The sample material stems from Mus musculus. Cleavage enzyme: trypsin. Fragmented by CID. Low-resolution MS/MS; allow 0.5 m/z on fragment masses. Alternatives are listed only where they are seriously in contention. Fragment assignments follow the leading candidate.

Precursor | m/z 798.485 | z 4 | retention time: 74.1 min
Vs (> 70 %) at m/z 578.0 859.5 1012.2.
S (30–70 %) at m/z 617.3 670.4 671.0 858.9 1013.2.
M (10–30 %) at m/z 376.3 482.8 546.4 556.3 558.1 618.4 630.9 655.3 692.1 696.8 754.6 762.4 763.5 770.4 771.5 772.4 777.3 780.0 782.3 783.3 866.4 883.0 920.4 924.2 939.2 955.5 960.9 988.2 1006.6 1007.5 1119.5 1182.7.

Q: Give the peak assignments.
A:
* 376.3 = y1
* 546.4 = y3
* 556.3 = b3
* 578.0 = y10^3
* 617.3 = y4
* 618.4 = y4 isotope
* 630.9 = y8^2
* 655.3 = b4
* 670.4 = y12^3
* 754.6 = b5
* 858.9 = b17^3
* 866.4 = y10^2
* 920.4 = b19^3
* 1119.5 = y14^2
* 1182.7 = b9

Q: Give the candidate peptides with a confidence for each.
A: (tmt)-VQVVVTVLDYDK(tmt)IGK(tmt)NDAIGK(tmt) (near certain, 99%)